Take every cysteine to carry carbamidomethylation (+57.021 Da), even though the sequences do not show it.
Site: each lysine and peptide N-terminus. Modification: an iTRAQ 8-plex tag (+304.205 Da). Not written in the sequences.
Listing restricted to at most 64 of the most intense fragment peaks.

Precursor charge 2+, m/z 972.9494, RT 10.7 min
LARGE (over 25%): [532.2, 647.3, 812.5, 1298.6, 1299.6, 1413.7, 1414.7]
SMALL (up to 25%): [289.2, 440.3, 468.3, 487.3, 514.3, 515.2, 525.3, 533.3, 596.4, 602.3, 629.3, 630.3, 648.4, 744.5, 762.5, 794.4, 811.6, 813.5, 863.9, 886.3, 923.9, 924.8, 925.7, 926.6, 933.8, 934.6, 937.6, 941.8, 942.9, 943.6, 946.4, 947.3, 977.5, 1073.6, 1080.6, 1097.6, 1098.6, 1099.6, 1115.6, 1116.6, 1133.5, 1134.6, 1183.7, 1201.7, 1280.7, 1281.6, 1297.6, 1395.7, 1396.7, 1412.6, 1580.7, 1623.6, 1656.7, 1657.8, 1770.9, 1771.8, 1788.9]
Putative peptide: YGATDRSQDDGGENR, high
Elemental formula: C70[13C]7H121N26[15N]O32
Monoisotopic mass: 1943.8876 Da
Precursor mass error: -1.7 ppm
Explained intensity: 77%
Cleavages seen: 10 of 14
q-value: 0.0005
Fragment ions: y2 at 289.2 | y5 at 532.2 | y6 at 647.3 | y7 at 762.5 | y9 at 977.5 | y10 at 1133.5 | b1 at 468.3 | b2 at 525.3 | b3 at 596.4 | b5 at 812.5 | b8 at 1183.7 | b9 at 1298.6 | b10 at 1413.7 | b13 at 1656.7 | b14 at 1770.9 | y5-H2O at 514.3 | y5-NH3 at 515.2 | y6-H2O at 629.3 | y7-H2O at 744.5 | y10-H2O at 1115.6 | b5-H2O at 794.4 | b9-H2O at 1280.7 | b10-H2O at 1395.7 | a1 at 440.3 | y5 isotope at 533.3 | y6 isotope at 648.4 | b5 isotope at 813.5 | y10 isotope at 1134.6 | b9 isotope at 1299.6 | b10 isotope at 1414.7 | b13 isotope at 1657.8 | b14 isotope at 1771.8

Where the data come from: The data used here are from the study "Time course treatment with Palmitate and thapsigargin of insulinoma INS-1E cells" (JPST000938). Source species: Rattus rattus. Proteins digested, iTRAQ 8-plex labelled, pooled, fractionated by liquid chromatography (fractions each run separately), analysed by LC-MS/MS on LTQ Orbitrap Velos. Experimental condition: material: INS-1E insulinoma cells; strain: INS-1E. The protease used was trypsin. MS2 spectra: CID, acquired on LTQ Orbitrap Velos. Expect fragment mass errors of up to 0.5 m/z.